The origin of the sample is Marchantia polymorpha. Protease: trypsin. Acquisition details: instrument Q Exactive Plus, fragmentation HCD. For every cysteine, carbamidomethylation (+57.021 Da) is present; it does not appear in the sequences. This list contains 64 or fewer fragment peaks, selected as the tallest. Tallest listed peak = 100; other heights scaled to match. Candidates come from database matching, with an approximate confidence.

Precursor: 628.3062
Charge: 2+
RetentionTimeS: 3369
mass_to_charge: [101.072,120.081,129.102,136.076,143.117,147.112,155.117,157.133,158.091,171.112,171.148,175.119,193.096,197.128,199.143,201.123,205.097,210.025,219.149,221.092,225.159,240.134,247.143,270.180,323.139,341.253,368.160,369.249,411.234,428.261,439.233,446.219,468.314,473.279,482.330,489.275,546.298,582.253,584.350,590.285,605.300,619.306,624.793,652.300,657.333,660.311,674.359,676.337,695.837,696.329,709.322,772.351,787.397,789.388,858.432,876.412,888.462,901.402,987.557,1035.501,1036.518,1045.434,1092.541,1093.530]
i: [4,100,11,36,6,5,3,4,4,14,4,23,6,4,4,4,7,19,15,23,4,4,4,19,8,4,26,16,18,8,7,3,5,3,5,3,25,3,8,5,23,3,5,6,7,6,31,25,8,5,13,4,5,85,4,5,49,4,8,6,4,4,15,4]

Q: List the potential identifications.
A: YGFVDQGSNLR
Probability: 99%
Alternatives: none

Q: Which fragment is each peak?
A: 101.072 = immonium Q; 120.081 = immonium F; 136.076 = immonium Y; 158.091 = y1-NH3; 175.119 = y1; 193.096 = a2; 205.097 = internal-GF; 219.149 = internal-FV-CO; 221.092 = b2; 247.143 = internal-FV; 368.160 = b3; 489.275 = y4; 546.298 = y5; 582.253 = b5; 619.306 = parent-H2O++; 657.333 = y6-NH3; 674.359 = y6; 772.351 = y7-NH3; 789.388 = y7; 888.462 = y8; 1092.541 = y10
Apparently also in the isolation window: VAVVVLAGGQSTR (2+, m/z 628.87): 171.112 = b2; 270.180 = b3; 369.249 = b4; 468.314 = b5; 605.300 = y6; 676.337 = y7; 987.557 = y10